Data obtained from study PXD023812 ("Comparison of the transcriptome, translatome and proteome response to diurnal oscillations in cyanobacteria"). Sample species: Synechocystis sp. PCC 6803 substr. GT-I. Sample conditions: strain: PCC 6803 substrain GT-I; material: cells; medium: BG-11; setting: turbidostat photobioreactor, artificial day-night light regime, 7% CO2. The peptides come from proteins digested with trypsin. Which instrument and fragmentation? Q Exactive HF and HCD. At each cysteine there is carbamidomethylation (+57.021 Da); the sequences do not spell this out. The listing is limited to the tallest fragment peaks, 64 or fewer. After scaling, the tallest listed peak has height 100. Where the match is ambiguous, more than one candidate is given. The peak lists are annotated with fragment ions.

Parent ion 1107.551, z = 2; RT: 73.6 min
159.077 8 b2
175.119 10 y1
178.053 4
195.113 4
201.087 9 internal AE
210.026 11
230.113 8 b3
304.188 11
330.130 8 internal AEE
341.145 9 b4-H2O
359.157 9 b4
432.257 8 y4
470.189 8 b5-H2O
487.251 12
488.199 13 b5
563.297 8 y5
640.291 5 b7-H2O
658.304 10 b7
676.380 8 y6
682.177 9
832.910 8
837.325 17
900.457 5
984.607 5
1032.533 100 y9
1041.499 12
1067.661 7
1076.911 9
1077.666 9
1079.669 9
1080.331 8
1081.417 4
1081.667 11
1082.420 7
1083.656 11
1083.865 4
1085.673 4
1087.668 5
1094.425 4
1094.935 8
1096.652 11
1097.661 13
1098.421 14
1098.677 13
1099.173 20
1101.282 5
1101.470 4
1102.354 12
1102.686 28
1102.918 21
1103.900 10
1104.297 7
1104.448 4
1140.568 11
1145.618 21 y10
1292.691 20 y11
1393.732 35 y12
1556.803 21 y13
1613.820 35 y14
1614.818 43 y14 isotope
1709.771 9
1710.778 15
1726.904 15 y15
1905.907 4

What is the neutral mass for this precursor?
The neutral mass is 2213.087 Da, from (m/z − 1.00728) × 2.

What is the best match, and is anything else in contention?
SAAEELGYTFLPCVLMGLSR (almost certain, 99%)

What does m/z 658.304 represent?
mz=658.304; ion=b7; description=the first 7 residues (SAAEELG), charge 1+